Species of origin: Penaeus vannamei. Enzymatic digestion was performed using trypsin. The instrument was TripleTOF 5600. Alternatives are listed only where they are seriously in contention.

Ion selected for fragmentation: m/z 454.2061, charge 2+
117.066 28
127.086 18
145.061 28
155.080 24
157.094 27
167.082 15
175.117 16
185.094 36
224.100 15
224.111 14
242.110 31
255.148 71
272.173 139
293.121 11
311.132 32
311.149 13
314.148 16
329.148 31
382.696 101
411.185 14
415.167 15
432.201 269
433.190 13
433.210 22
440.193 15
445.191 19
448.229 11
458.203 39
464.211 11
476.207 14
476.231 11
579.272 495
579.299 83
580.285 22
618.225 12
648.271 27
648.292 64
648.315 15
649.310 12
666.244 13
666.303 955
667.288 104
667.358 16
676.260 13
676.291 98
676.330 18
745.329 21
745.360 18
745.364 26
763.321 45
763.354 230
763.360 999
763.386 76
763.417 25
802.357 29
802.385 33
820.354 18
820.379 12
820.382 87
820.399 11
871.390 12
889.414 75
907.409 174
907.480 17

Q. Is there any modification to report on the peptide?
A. Yes. Reportable: carbamidomethylation on C6.

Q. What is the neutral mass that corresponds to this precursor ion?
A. The neutral mass is 906.398 Da, from (m/z − 1.00728) × 2.

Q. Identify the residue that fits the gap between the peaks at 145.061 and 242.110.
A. The peaks are 97.049 apart, matching proline (P) with residue mass 97.053.

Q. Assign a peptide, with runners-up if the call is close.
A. SGPSFC[+57.0215]PR, probability 99%

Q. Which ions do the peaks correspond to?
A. 175.117 = y1; 272.173 = y2; 432.201 = y3; 579.272 = y4; 666.303 = y5; 763.354 = y6; 820.379 = y7; 145.061 = b2; 242.110 = b3; 329.148 = b4; 476.207 = b5; 255.148 = y2-17; 648.292 = y5-18; 745.360 = y6-18; 802.357 = y7-18; 224.100 = b3-18; 311.132 = b4-18; 458.203 = b5-18; 618.225 = b6-18; 117.066 = a2; 907.409 = precursor; 127.086 = int. GP-28; 155.080 = int. GP

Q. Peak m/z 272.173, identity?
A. Assignment for m/z 272.173: y2, i.e. the last 2 residues (PR), charge 1+.

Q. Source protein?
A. Plexin-A4 (C7M84_004198, A0A3R7QT60), residues 776 to 783 (not unique: other genes encoding it, 1).

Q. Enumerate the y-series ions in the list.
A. y1, y2, y3, y4, y5, y6 and y7.